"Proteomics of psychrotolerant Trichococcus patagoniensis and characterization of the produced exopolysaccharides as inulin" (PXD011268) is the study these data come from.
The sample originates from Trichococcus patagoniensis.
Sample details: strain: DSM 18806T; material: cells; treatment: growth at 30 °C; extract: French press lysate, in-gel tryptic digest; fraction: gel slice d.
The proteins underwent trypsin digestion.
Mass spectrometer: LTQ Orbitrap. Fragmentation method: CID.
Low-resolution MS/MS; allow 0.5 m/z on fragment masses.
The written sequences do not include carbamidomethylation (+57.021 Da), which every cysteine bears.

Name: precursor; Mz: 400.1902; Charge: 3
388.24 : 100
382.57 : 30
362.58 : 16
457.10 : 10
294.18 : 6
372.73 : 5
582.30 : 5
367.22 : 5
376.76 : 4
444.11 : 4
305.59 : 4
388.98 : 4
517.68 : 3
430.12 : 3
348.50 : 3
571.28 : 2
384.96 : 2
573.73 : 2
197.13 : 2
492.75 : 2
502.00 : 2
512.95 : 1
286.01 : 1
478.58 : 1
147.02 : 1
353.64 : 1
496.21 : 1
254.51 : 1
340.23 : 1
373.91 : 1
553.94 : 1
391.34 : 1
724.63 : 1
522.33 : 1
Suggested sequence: ELRDNNYM(ox)K
Confidence: 0.99
Other candidates: n/a
Precursor error: +3.3 ppm; Backbone bonds with an ion: 3 of 8; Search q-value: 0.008
Annotation:
362.58 b6-H2O++
457.10 y3
294.18 y2
305.59 b5-H2O++
517.68 b8-H2O++
571.28 y4